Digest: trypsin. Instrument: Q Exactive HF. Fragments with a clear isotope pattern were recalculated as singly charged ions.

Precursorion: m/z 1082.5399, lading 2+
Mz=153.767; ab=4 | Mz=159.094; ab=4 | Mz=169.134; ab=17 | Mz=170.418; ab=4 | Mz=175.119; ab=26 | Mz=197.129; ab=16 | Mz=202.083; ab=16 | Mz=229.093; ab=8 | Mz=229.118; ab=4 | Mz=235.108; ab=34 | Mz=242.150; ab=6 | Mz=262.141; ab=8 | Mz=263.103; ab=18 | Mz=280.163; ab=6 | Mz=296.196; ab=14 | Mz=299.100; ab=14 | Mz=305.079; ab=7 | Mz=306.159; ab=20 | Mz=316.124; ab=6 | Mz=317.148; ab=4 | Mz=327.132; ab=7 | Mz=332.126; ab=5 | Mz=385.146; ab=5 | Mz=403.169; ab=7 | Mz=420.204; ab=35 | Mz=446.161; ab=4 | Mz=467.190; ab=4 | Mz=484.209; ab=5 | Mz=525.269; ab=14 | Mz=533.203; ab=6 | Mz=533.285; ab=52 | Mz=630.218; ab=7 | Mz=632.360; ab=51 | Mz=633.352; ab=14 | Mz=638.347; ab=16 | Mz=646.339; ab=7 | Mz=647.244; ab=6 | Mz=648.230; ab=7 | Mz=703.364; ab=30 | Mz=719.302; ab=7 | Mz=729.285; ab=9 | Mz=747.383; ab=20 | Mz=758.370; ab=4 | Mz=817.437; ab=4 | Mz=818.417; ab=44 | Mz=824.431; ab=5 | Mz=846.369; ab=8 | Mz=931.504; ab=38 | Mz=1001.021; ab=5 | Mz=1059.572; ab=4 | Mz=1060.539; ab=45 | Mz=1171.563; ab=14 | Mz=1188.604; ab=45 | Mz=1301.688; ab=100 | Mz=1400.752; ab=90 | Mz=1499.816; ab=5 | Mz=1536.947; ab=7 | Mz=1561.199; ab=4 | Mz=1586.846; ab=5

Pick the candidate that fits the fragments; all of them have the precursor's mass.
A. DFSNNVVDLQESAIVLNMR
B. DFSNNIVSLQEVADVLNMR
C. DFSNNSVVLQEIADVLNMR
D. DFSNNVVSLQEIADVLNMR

(C)

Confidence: high, 99%
Identified fragments: 175.119 y1, 202.083 internal SN, 229.093 internal NN, 235.108 a2, 242.150 internal LQ, 263.103 b2, 306.159 y2, 316.124 internal SNN, 332.126 b3-H2O, 420.204 y3, 446.161 b4-H2O, 533.285 y4, 632.360 y5, 647.244 b6-H2O, 648.230 b6-NH3, 747.383 y6, 818.417 y7, 846.369 b8-NH3, 931.504 y8, 1060.539 y9, 1171.563 y10-NH3, 1188.604 y10, 1301.688 y11, 1400.752 y12, 1499.816 y13, 1586.846 y14